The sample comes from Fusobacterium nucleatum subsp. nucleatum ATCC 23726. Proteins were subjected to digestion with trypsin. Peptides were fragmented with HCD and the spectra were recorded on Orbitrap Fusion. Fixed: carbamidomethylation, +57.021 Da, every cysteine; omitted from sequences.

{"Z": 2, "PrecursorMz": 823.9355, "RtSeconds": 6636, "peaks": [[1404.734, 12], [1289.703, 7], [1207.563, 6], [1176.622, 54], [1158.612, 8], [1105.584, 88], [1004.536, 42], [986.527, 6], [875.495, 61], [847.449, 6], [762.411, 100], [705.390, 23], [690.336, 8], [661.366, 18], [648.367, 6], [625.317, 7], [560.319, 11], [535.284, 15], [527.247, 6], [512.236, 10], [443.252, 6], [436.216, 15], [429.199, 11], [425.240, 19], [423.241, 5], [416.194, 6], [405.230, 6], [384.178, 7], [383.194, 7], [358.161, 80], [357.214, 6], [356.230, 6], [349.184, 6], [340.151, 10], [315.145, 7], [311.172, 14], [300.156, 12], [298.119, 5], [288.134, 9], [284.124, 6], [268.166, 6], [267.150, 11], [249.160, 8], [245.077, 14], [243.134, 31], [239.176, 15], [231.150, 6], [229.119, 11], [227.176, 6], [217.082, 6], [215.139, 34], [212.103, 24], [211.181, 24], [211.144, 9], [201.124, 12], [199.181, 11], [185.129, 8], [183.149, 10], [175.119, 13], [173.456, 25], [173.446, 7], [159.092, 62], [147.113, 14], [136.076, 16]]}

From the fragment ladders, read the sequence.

For precursor m/z 823.9355 and charge 2+: neutral mass 1645.856 Da.

Reading from the C-terminal end, the y series starts at water plus a proton (19.018):
y1 175.119: +156.101 = R
y3 349.184: +174.065 = tentatively S + S
y4 436.216: +87.032 = S
y5 535.284: +99.068 = V
y6 648.367: +113.083 = L/I
y7 705.390: +57.023 = G
y8 762.411: +57.021 = G
y9 875.495: +113.084 = L/I
y10 1004.536: +129.041 = E
y11 1105.584: +101.048 = T
y12 1176.622: +71.038 = A
y13 1289.703: +113.081 = L/I
y14 1404.734: +115.031 = D
Last y -> MH+ (whole peptide): 242.13 = a gap that may be E + L/I, or K + N (this step gives no order)

b series read N-terminus first; origin at a proton (1.007):
b2 243.134: +242.127 = a gap that may be E + L/I, or K + N (this step gives no order)
b3 358.161: +115.027 = D

From these steps alone: (242.127 Da)DLATELGGLVS(174.065 Da)R. L = Leu or Ile.

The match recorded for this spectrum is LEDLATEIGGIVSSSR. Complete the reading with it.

242.127 Da is LE, whose residues add up to 242.127.
174.065 Da is SS, whose residues add up to 174.064.
Peptide mass: 1645.852 Da (calculated).

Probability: 99%
Marked peaks:
175.119  y1
185.129  LA internal
201.124  DL-CO internal
215.139  a2
217.082  ED-CO internal
229.119  DL internal
243.134  b2
245.077  ED internal
300.156  DLA internal
340.151  b3-H2O
349.184  y3
357.214  GIVS internal
358.161  b3
429.199  EDLA internal
436.216  y4
535.284  y5
625.317  b6-H2O
648.367  y6
705.390  y7
762.411  y8
875.495  y9
986.527  y10-H2O
1004.536  y10
1105.584  y11
1158.612  y12-H2O
1176.622  y12
1289.703  y13
1404.734  y14